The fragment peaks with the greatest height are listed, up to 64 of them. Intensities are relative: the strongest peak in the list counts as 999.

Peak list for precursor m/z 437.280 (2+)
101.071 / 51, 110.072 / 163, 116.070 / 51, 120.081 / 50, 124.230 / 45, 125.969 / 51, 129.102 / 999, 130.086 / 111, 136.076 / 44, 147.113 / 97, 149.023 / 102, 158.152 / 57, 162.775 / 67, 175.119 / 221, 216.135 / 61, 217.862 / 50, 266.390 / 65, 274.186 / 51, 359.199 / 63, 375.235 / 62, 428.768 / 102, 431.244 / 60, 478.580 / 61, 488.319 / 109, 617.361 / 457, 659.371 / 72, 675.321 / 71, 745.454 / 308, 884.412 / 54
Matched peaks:
m/z 175.119: y1 +R
m/z 274.186: y2 +V
m/z 375.235: y3 +T
m/z 488.319: y4 +I
m/z 617.361: y5 +E
m/z 745.454: y6 +K
m/z 428.768: p-NH3²⁺
Hits:
#1 KKEITVR - very strong
Modifications: none; Formula: C38H72N12O11; Calculated mass: 872.5444 Da; Cleavages seen: 6 of 6; Residues whose order the peaks leave open: none

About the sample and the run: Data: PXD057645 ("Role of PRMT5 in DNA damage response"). Biological source: Homo sapiens. The study examines PRMT5, a symmetric arginine dimethyltransferase, and its interacting nuclear and mitochondrial proteins in human cells, and evaluates arginine methylation of these partners. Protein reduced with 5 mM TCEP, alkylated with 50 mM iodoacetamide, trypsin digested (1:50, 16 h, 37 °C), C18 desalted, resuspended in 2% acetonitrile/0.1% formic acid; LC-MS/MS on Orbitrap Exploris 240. Proteolytic enzyme: trypsin. Instrument and fragmentation method: Orbitrap Exploris 240, HCD.